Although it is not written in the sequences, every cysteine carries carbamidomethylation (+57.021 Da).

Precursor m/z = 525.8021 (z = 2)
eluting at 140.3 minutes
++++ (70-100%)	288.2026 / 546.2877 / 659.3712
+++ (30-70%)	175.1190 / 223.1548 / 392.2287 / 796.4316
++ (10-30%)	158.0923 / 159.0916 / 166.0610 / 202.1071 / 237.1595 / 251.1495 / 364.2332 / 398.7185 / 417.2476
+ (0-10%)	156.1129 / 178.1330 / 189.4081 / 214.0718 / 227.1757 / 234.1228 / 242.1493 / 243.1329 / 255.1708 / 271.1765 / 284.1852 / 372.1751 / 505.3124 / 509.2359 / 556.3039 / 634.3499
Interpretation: [+27.9949]-LLHIEELR
P(correct): 90%
Precursor error: +2.6 ppm; Matched intensity: 90%; Bond coverage: 6 of 7; Species: Mus musculus; Observed mass: 1049.590 Da
Peaks accounted for: 158.0923 y1-NH3, 175.1190 y1, 223.1548 internal LH-CO, 227.1757 a2, 237.1595 b2-H2O, 243.1329 internal IE, 251.1495 internal LH, 255.1708 b2, 271.1765 y2-NH3, 288.2026 y2, 364.2332 a3, 372.1751 internal IEE, 392.2287 b3, 398.7185 y6^2, 417.2476 y3, 505.3124 b4, 509.2359 internal HIEE, 546.2877 y4, 634.3499 b5, 659.3712 y5, 796.4316 y6

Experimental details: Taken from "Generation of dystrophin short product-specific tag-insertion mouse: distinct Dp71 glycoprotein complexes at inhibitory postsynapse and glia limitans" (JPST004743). Derived from Mus musculus. The digestion used trypsin. Acquired on Q Exactive with HCD.